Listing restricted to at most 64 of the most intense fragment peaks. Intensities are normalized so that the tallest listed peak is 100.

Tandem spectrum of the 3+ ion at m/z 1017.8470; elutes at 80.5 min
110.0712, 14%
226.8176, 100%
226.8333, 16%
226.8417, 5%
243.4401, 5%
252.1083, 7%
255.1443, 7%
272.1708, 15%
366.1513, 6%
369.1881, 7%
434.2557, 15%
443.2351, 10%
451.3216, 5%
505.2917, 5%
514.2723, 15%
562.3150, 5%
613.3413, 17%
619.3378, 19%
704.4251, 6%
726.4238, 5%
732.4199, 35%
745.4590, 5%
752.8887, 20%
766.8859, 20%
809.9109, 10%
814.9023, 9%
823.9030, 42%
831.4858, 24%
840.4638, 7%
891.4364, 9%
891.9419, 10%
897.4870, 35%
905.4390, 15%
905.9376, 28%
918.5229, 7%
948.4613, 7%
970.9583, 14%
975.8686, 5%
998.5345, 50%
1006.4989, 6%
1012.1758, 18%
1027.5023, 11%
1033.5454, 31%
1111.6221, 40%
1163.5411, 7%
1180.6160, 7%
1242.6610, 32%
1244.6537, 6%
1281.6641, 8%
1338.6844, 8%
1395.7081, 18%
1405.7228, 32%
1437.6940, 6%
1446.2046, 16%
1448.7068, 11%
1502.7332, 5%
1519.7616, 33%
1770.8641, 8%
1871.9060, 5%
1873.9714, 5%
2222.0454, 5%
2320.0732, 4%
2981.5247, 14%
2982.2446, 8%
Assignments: 272.1708 y(2) +PR | 443.2351 y(4) +GN | 514.2723 y(5) +A | 613.3413 y(6) +V | 726.4238 y(7) +I | 840.4638 y(8) +N | 897.4870 y(9) +G | 998.5345 y(10) +T | 1111.6221 y(11) +L | 1242.6610 y(12) +M | 1405.7228 y(13) +Y | 1519.7616 y(14) +N | 1770.8641 y(17) +GGH | 1871.9060 y(18) +T | 434.2557 b(1) +[TMTpro]-E | 505.2917 b(2) +A | 562.3150 b(3) +G | 619.3378 b(4) +G | 732.4199 b(5) +I | 831.4858 b(6) +V | 918.5229 b(7) +S | 1033.5454 b(8) +D | 1180.6160 b(9) +F | 1281.6641 b(10) +T | 1338.6844 b(11) +G | 1395.7081 b(12) +G | 766.8859 b(13)(2+) +H | 823.9030 b(14)(2+) +N | 905.4390 b(15)(2+) +Y | 970.9583 b(16)(2+) +M | 1027.5023 b(17)(2+) +L | 255.1443 y(2)-NH3 | 369.1881 y(3)-NH3 | 1502.7332 y(14)-NH3 | 814.9023 b(14)-H2O(2+) | 704.4251 a(5) | 1012.1758 p-NH3(3+) | 252.1083 int(HN) | 366.1513 int(GGHN) | 110.0712 imm(H) | 905.9376 b(15)(2+) 13C
Top candidate: [TMTpro]-EAGGIVSDFTGGHNYMLTGNIVAGNPR
Estimated probability: 99%
Also possible: n/a
Mods: a TMTpro tag on the N-terminus
Elemental formula: C126[13C]7H208N36[15N]2O42S
Intensity explained: 71%
Bond coverage: 24 of 26
Measured neutral mass: 3050.519 Da

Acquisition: Enzymatic digestion was performed using trypsin. Measurements were performed with Orbitrap Fusion Lumos as the instrument.